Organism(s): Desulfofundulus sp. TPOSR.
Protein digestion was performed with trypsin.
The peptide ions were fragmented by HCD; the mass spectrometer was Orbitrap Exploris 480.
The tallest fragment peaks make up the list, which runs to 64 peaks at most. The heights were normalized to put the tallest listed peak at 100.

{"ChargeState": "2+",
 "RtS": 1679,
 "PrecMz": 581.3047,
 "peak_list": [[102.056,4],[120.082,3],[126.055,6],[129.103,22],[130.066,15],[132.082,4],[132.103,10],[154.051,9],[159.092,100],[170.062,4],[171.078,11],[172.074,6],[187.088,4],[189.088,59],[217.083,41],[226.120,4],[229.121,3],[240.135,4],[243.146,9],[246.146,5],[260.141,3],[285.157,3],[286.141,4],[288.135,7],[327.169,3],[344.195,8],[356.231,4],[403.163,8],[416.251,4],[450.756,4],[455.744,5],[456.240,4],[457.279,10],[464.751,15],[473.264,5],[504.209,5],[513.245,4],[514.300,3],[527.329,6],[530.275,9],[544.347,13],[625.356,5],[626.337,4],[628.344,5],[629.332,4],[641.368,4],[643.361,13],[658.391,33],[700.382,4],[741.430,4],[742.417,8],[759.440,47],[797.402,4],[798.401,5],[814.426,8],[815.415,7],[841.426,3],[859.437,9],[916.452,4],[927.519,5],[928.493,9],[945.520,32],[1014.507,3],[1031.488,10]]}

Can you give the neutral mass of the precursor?
Taking the proton mass 1.00728 off the m/z and then multiplying by 2 gives 1160.595 Da.

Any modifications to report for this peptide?
No.

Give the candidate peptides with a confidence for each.
SEWTNKIGNL
Posterior probability: 99%
Close rivals: nothing close

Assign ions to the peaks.
- 132.103: y1
- 246.146: y2
- 416.251: y4
- 544.347: y5
- 658.391: y6
- 759.440: y7
- 945.520: y8
- 473.264: y8^2
- 217.083: b2
- 403.163: b3
- 504.209: b4
- 859.437: b7
- 916.452: b8
- 229.121: y2-17
- 285.157: y3-18
- 286.141: y3-17
- 641.368: y6-17
- 741.430: y7-18
- 742.417: y7-17
- 928.493: y8-17
- 464.751: y8-17^2
- 841.426: b7-18
- 189.088: a2
- 172.074: internal GN
- 243.146: internal NK
- 260.141: internal WT-28
- 288.135: internal WT
- 344.195: internal TNK
- 356.231: internal NKI
- 457.279: internal TNKI
- 530.275: internal WTNK
- 102.056: immonium E
- 159.092: immonium W